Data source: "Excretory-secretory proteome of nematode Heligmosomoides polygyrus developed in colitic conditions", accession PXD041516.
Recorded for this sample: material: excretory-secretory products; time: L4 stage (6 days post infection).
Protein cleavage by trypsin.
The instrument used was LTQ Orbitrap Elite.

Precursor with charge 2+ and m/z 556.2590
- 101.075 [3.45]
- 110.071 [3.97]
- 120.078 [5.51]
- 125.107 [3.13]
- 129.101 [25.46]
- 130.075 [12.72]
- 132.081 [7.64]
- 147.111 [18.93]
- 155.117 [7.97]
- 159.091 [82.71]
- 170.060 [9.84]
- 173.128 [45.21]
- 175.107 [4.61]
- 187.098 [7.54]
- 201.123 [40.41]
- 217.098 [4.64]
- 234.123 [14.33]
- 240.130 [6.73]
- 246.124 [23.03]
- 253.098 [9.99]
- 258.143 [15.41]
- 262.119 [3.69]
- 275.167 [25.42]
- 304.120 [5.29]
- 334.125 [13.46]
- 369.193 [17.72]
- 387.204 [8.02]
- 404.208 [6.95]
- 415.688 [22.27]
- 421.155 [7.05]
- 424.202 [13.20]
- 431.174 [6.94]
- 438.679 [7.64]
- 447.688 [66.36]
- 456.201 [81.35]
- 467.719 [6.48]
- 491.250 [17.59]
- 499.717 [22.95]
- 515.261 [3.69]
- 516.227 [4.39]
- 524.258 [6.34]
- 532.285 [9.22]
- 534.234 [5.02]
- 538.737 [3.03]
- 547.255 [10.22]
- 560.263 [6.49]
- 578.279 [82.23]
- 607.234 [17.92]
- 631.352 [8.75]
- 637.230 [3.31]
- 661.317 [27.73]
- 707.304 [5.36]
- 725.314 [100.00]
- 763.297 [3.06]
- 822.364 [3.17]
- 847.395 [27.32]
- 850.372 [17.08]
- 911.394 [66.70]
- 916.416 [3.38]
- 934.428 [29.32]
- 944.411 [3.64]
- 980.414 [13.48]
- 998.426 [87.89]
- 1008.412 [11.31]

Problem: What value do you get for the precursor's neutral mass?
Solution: Subtract 1.00728 from the m/z and multiply the result by 2: 1110.503 Da.

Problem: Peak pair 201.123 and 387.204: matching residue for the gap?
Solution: The step is 186.081; tryptophan (W) has residue mass 186.079 and matches it.

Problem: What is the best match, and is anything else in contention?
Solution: LSWM(+15.99)SSEQK
Estimated confidence: 99%
Could also be: none in contention

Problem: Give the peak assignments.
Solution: 147.11 = y1+ +K, 404.21 = y3+ +EQ, 491.25 = y4+ +S, 246.12 = y4++, 578.28 = y5+ +S, 725.31 = y6+ +M(+15.99), 911.39 = y7+ +W, 456.20 = y7++, 998.43 = y8+ +S, 499.72 = y8++, 201.12 = b2+ +LS, 387.20 = b3+ +W, 534.23 = b4+ +M(+15.99), 258.14 = y2-NH3+, 560.26 = y5-H2O+, 661.32 = y6-CH4SO+, 707.30 = y6-H2O+, 847.40 = y7-CH4SO+, 424.20 = y7-CH4SO++, 447.69 = y7-NH3++, 934.43 = y8-CH4SO+, 980.41 = y8-H2O+, 467.72 = y8-CH4SO++, 369.19 = b3-H2O+, 516.23 = b4-H2O+, 173.13 = a2+, 524.26 = precursor-CH4SO++, 547.26 = precursor-H2O++, 334.13 = int. WM(+15.99), 421.16 = int. SWM(+15.99), 159.09 = W immonium

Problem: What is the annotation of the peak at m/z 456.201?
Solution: Peak m/z 456.201 -> y7++: the last 7 residues (WMSSEQK), charge 2+.